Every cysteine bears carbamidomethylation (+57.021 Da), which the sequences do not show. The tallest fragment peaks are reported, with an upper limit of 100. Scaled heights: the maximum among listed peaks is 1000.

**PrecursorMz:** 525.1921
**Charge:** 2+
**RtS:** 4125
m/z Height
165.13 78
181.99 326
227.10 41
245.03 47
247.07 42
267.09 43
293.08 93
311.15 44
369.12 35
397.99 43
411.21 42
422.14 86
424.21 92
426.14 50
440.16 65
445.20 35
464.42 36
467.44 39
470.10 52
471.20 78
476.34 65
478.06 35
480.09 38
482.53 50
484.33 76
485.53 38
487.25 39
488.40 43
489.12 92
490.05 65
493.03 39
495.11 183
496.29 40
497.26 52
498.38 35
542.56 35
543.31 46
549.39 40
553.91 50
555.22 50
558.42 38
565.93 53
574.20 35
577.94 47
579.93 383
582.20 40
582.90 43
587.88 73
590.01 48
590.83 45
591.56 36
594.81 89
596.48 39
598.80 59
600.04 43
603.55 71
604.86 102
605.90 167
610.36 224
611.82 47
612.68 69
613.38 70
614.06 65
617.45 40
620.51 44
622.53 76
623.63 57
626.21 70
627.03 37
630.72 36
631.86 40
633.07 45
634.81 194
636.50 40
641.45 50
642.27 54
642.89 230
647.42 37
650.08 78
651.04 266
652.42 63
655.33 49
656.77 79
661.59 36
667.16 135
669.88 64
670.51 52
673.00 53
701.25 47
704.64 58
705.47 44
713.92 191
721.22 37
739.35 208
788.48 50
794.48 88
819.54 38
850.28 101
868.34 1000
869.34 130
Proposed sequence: MYEADEEY [high, 99%]
Formula: C45H60N8O19S
Calculated monoisotopic mass: 1048.3695 Da
Error: +0.1 ppm
Intensity explained: 33%
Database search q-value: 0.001
Protein: Tubulin alpha-1 chain (nda2, P04688)
Residues: 448-455
Observed mass: 1048.370 Da
Order taken from the database: M1-E3
Interpreted peaks:
- 181.99: y1
- 311.15: y2
- 440.16: y3
- 555.22: y4
- 626.21: y5
- 424.21: b3
- 495.11: b4
- 610.36: b5
- 739.35: b6
- 868.34: b7
- 293.08: y2-H2O
- 422.14: y3-H2O
- 850.28: b7-H2O
- 496.29: b4+i
- 627.03: y5+i
- 869.34: b7+i

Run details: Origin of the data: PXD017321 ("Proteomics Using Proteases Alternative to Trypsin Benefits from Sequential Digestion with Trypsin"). The sample originates from Schizosaccharomyces pombe OY26. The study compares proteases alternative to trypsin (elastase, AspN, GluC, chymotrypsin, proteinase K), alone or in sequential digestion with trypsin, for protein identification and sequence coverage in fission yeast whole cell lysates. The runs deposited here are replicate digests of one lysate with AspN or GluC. The sample: strain: oy26; material: whole cell lysate; extract: in-gel digest with GluC. The proteins had been digested by Glu-C. Spectra from LTQ Orbitrap Elite, fragmentation method CID. Expect fragment mass errors of up to 0.5 m/z.